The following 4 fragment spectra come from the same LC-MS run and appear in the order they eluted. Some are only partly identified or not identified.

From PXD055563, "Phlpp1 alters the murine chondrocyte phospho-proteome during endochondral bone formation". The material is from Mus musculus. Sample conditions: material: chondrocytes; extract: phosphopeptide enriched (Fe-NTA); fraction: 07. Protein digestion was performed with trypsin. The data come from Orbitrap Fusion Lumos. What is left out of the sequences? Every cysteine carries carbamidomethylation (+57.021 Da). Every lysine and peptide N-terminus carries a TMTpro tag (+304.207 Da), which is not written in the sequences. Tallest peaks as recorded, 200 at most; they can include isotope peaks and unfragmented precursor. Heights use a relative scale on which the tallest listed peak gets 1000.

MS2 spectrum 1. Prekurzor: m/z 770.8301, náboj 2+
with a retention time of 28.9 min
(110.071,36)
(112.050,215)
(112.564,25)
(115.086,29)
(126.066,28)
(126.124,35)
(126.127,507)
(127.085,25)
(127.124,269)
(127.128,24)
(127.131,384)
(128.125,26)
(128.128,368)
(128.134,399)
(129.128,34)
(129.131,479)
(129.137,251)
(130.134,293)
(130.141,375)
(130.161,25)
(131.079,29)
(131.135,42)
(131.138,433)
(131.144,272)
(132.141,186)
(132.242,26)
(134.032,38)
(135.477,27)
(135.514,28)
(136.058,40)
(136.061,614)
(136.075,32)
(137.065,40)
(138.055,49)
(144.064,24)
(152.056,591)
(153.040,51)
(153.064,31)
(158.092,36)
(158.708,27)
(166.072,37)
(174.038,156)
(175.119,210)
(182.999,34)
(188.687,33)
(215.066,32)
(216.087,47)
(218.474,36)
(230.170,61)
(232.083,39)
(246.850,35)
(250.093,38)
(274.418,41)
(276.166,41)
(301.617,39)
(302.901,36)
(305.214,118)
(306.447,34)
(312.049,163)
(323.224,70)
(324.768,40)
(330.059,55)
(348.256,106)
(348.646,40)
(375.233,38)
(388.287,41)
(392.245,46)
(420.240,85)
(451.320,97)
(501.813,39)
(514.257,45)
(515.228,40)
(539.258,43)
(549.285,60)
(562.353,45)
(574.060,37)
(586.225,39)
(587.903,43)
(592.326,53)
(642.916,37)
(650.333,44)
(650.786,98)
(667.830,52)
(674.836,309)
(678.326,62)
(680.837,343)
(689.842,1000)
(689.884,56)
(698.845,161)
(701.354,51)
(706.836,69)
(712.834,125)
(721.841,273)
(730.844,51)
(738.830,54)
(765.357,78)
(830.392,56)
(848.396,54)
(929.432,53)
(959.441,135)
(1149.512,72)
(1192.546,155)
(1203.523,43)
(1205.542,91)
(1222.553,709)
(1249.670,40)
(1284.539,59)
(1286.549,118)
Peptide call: DEES[Phospho]M[Oxidation]SSVTR 0.45; alternatively DEESM[Oxidation]S[Phospho]SVTR 0.25; alternatively DEESM[Oxidation]SS[Phospho]VTR 0.15
Fragment matches (top candidate):
175.119 y1 +R
276.166 y2 +T
375.233 y3 +V
420.240 b1 +D
549.285 b2 +E
678.326 b3 +E
158.092 y1-NH3
765.357 y7-H3PO4
392.245 a1
650.333 a3
721.841 parent-H3PO4 2+
738.830 parent-CH4SO 2+
305.214 intact tag
126.124 tag reporter
126.127 tag reporter
127.124 tag reporter
127.128 tag reporter
127.131 tag reporter
128.125 tag reporter
128.128 tag reporter
128.134 tag reporter
129.128 tag reporter
129.131 tag reporter
129.137 tag reporter
130.134 tag reporter
130.141 tag reporter
131.135 tag reporter
131.138 tag reporter
131.144 tag reporter
132.141 tag reporter

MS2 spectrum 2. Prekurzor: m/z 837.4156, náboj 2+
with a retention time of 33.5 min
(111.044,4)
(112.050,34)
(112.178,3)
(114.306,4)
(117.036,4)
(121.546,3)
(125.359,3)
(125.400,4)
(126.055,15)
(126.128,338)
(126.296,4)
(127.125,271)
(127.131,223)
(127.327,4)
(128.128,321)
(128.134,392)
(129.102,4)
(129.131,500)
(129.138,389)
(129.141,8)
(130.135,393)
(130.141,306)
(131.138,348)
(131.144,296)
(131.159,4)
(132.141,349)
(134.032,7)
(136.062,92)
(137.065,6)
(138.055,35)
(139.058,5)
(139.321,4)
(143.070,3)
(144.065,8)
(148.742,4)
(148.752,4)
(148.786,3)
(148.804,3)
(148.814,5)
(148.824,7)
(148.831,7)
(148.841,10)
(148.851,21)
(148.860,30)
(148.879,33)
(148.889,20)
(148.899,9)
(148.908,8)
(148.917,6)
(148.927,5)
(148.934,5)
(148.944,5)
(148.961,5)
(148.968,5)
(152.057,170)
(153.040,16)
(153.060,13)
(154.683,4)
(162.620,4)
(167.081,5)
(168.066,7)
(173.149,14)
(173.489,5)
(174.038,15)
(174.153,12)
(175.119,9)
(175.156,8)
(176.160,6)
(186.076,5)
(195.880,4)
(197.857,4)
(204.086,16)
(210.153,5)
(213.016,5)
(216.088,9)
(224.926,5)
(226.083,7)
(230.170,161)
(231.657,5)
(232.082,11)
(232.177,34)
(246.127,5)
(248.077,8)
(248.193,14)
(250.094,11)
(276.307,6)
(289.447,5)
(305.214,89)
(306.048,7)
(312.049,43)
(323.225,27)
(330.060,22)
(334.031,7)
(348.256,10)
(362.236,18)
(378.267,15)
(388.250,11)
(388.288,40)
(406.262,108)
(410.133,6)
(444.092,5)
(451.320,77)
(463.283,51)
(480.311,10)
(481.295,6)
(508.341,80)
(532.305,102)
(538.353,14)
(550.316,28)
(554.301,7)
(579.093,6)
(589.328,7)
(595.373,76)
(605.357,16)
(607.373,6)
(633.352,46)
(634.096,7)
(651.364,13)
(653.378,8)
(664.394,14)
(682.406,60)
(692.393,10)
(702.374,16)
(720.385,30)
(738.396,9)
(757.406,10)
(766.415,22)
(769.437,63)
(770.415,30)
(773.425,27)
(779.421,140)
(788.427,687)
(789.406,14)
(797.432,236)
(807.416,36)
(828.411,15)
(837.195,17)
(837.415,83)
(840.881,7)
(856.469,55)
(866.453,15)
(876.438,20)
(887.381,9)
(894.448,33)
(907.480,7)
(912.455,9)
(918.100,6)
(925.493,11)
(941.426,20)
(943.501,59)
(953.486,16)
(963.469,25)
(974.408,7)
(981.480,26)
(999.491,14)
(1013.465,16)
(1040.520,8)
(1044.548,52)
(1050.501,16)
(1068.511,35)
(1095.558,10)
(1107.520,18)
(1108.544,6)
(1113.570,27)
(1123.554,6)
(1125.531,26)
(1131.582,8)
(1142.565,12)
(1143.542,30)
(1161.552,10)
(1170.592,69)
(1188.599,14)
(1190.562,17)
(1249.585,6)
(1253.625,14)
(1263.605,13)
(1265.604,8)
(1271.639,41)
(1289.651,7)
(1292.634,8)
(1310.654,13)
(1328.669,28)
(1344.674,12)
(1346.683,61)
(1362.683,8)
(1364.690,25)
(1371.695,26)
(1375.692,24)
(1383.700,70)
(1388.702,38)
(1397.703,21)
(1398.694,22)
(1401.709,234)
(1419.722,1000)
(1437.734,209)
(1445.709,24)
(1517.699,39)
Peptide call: TGS[Phospho]TSSSSSGK 0.70; alternatively TGSTS[Phospho]SSSSGK 0.15; alternatively TGST[Phospho]SSSSSGK 0.10
Fragment matches (top candidate):
451.320 y1 +K
508.341 y2 +G
595.373 y3 +S
682.406 y4 +S
769.437 y5 +S
856.469 y6 +S
943.501 y7 +S
1044.548 y8 +T
406.262 b1 +T
463.283 b2 +G
664.394 y4-H2O
925.493 y7-H2O
1113.570 y9-H3PO4
1170.592 y10-H3PO4
532.305 b3-H3PO4
633.352 b4-H3PO4
720.385 b5-H3PO4
807.416 b6-H3PO4
887.381 b6-H2O
894.448 b7-H3PO4
974.408 b7-H2O
981.480 b8-H3PO4
1068.511 b9-H3PO4
1125.531 b10-H3PO4
378.267 a1
788.427 parent-H3PO4 2+
828.411 parent-H2O 2+
837.415 parent 2+
305.214 intact tag
126.128 tag reporter
127.125 tag reporter
127.131 tag reporter
128.128 tag reporter
128.134 tag reporter
129.131 tag reporter
129.138 tag reporter
129.141 tag reporter
130.135 tag reporter
130.141 tag reporter
131.138 tag reporter
131.144 tag reporter
132.141 tag reporter

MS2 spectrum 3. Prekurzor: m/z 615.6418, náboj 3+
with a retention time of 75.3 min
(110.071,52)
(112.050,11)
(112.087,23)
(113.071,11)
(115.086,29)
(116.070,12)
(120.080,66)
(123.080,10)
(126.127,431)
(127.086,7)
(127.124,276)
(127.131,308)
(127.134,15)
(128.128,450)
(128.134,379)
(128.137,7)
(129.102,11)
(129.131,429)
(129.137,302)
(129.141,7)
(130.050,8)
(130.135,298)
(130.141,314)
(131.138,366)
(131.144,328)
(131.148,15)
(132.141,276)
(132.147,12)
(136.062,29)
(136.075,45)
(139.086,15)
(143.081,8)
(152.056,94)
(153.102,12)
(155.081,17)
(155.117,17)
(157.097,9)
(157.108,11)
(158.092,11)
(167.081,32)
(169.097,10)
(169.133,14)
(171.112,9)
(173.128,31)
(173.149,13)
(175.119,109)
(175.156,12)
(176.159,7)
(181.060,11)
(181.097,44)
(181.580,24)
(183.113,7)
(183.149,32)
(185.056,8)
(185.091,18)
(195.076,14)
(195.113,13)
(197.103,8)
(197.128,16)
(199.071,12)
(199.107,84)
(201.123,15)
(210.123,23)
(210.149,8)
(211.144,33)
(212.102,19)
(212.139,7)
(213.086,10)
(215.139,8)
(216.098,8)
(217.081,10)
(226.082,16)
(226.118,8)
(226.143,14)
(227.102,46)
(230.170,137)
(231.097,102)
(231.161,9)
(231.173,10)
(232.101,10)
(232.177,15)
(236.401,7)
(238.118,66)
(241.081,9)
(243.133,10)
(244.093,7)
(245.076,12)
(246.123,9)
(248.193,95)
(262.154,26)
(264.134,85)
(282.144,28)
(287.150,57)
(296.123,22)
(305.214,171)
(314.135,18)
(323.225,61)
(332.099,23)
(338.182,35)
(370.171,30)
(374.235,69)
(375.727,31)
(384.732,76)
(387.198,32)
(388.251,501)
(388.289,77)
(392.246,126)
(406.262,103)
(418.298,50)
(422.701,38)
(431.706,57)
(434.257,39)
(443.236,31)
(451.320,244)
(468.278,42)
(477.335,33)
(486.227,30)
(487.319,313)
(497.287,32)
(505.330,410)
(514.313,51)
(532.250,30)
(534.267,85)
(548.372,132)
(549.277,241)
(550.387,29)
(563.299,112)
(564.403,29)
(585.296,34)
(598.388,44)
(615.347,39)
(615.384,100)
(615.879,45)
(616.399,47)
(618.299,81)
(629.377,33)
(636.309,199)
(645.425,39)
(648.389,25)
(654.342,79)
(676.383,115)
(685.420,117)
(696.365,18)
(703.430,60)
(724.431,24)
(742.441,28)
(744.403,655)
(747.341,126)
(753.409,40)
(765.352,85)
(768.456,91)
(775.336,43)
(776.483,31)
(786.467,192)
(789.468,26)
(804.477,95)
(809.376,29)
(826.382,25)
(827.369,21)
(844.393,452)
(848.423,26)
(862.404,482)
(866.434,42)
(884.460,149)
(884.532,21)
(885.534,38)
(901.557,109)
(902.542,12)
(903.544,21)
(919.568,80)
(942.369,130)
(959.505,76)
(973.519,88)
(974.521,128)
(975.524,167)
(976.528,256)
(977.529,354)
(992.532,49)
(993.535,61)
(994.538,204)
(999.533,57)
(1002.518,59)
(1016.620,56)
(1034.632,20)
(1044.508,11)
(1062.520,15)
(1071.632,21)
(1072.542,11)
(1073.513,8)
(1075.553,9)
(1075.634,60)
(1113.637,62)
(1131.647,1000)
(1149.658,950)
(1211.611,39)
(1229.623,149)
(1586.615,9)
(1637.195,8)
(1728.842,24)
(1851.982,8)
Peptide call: SLPTT[Phospho]VPESPNYR 0.90; alternatively SLPT[Phospho]TVPESPNYR 0.05
Fragment matches (top candidate):
175.119 y1 +R
338.182 y2 +Y
549.277 y4 +PN
636.309 y5 +S
765.352 y6 +E
862.404 y7 +P
431.706 y7 2+
392.246 b1 +S
505.330 b2 +L
703.430 b4 +PT
157.108 y1-H2O
158.092 y1-NH3
532.250 y4-NH3
618.299 y5-H2O
747.341 y6-H2O
844.393 y7-H2O
422.701 y7-H2O 2+
1044.508 y9-H3PO4
487.319 b2-H2O
685.420 b4-H2O
786.467 b5-H3PO4
866.434 b5-H2O
885.534 b6-H3PO4
477.335 a2
296.123 internal-PES-H2O
314.135 internal-PES
112.087 immonium R-NH3
136.075 immonium Y
305.214 intact tag
126.127 tag reporter
127.124 tag reporter
127.131 tag reporter
127.134 tag reporter
128.128 tag reporter
128.134 tag reporter
128.137 tag reporter
129.131 tag reporter
129.137 tag reporter
129.141 tag reporter
130.135 tag reporter
130.141 tag reporter
131.138 tag reporter
131.144 tag reporter
131.148 tag reporter
132.141 tag reporter
132.147 tag reporter

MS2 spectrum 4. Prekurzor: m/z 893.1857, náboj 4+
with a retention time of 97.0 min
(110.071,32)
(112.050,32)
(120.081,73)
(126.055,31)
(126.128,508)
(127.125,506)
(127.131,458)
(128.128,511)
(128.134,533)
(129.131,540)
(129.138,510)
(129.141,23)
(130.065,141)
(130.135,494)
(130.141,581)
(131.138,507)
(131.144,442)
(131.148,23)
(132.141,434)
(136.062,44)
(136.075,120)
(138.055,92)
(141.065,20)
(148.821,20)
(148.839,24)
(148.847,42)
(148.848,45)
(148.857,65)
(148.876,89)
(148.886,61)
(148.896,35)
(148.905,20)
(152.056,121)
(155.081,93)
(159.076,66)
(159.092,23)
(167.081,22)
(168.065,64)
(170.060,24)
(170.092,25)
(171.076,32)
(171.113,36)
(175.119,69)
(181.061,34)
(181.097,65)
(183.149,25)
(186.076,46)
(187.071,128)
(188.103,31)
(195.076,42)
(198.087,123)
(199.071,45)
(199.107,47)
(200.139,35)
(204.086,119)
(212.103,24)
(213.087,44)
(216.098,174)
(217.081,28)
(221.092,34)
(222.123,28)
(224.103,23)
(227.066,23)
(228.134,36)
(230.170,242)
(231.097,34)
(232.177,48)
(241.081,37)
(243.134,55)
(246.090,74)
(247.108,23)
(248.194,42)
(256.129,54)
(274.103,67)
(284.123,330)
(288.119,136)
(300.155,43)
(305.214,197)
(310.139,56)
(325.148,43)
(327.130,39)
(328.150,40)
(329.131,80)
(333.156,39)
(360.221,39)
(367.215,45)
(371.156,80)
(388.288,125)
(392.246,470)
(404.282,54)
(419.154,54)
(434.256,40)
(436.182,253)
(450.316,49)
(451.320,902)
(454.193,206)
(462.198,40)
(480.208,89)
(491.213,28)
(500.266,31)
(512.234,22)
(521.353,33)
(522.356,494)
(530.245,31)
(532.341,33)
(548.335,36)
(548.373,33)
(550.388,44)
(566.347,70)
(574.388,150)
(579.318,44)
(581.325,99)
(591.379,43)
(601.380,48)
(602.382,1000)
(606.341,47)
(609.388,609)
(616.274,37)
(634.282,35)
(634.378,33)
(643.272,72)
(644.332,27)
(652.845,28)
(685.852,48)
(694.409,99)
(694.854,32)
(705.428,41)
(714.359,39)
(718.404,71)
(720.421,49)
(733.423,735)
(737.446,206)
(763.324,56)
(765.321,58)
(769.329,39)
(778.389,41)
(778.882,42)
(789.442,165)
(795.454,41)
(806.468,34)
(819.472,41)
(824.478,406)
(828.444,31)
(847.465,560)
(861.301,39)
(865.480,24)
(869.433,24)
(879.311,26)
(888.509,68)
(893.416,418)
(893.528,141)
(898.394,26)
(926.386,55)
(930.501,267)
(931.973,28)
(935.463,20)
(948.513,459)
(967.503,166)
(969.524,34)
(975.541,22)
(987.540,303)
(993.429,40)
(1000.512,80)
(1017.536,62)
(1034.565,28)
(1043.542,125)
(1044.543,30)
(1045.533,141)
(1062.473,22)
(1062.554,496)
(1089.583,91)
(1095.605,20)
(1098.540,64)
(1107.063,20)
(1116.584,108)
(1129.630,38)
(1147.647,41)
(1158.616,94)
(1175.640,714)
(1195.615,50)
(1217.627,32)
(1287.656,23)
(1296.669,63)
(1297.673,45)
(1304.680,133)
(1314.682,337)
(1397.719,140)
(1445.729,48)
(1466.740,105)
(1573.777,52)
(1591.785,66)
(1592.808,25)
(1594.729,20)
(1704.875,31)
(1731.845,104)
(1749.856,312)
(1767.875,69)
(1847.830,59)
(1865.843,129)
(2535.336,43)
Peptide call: SPIMNTNLETGELPGEST[Phospho]PTEYSQSAK 0.85; alternatively SPIMNTNLETGELPGES[Phospho]TPTEYSQSAK 0.10
Fragment matches (top candidate):
451.320 y1 +K
522.356 y2 +A
609.388 y3 +S
737.446 y4 +Q
824.478 y5 +S
987.540 y6 +Y
1116.584 y7 +E
1217.627 y8 +T
1314.682 y9 +P
1865.843 y14
392.246 b1 +S
602.382 b3 +PI
733.423 b4 +M
847.465 b5 +N
948.513 b6 +T
1062.554 b7 +N
1175.640 b8 +L
1304.680 b9 +E
1591.785 b12 +TGE
1704.875 b13 +L
591.379 y3-H2O
720.421 y4-NH3
360.221 y4-H2O 2+
806.468 y5-H2O
969.524 y6-H2O
1296.669 y9-H2O
1397.719 y10-H3PO4
1767.875 y14-H3PO4
1847.830 y14-H2O
930.501 b6-H2O
1045.533 b7-NH3
1158.616 b8-NH3
1287.656 b9-NH3
1445.729 b11-NH3
1573.777 b12-H2O
574.388 a3
705.428 a4
819.472 a5
1034.565 a7
1147.647 a8
141.065 internal-TG-H2O
155.081 internal-PG
159.076 internal-TG
171.113 internal-PT-CO
181.097 internal-PT-H2O
187.071 internal-GE
188.103 internal-NT-CO
198.087 internal-NT-H2O
199.071 internal-ES-H2O
199.107 internal-PT
200.139 internal-NL-CO
213.087 internal-ET-H2O
216.098 internal-NT
217.081 internal-ES
228.134 internal-NL
231.097 internal-ET
243.134 internal-LE
246.090 internal-MN
274.103 internal-GES
284.123 internal-PGE
288.119 internal-ETG
300.155 internal-GEL
310.139 internal-PTE-H2O
328.150 internal-PTE
371.156 internal-PGES
491.213 internal-PTEY
136.075 immonium Y
305.214 intact tag
126.128 tag reporter
127.125 tag reporter
127.131 tag reporter
128.128 tag reporter
128.134 tag reporter
129.131 tag reporter
129.138 tag reporter
129.141 tag reporter
130.135 tag reporter
130.141 tag reporter
131.138 tag reporter
131.144 tag reporter
131.148 tag reporter
132.141 tag reporter
1297.673 y9-H2O iso1